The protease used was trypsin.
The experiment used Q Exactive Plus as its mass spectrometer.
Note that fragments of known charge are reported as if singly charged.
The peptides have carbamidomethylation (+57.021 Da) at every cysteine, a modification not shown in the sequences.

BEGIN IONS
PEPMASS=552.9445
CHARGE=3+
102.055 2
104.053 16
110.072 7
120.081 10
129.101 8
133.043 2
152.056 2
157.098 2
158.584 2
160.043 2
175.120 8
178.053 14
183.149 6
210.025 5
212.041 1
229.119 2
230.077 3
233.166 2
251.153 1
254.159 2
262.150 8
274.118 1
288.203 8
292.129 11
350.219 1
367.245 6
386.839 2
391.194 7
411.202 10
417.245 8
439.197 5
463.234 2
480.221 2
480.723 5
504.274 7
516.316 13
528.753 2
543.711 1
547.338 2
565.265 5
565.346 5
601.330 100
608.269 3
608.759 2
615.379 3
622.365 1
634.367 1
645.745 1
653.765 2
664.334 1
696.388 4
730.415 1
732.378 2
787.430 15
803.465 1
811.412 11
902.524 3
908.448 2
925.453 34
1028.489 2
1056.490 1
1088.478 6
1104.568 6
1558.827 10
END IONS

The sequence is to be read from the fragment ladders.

In neutral form, the 3+ precursor at m/z 552.9445 has a mass of 1655.812 Da.

The y ions, taken from the C-terminus, build up from water plus a proton (19.018):
y1 175.120: +156.102 = R
y2 262.150: +87.030 = S
y3 391.194: +129.044 = E
y4 504.274: +113.080 = L/I
y5 601.330: +97.056 = P
y6 732.378: +131.048 = M
From the final y ion to the whole peptide (MH+): 924.44 = a gap that this step does not resolve

b-ion ladder, read starting at the N-terminus, from a single proton (1.007):
b2 254.159: +253.152 = possibly P + R (order not shown)
b3 367.245: +113.086 = L/I
b5 565.346: +198.101 = possibly P + T (order not shown)
b6 696.388: +131.042 = M
b7 811.412: +115.024 = D
b8 925.453: +114.041 = N
b9 1056.490: +131.037 = M

Combined: [253.152 Da]L[198.101 Da]MDNMPLESR. These steps give only the mass of each gap. I and L are not distinguished.

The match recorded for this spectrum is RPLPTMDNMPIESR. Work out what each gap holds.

RP accounts for the 253.152 gap (calc. 253.154).
PT accounts for the 198.101 gap (calc. 198.100).
Calculated mass 1655.812 Da; observed 1655.812 Da.

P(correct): 99%
Fragment annotation:
  102.055 imm. E
  104.053 imm. M
  175.120 y1
  230.077 internal DN
  254.159 b2
  262.150 y2
  350.219 b3-NH3
  367.245 b3
  391.194 y3
  463.234 b8++
  504.274 y4
  528.753 b9++
  547.338 b5-H2O
  565.346 b5
  601.330 y5
  696.388 b6
  732.378 y6
  811.412 b7
  925.453 b8
  1056.490 b9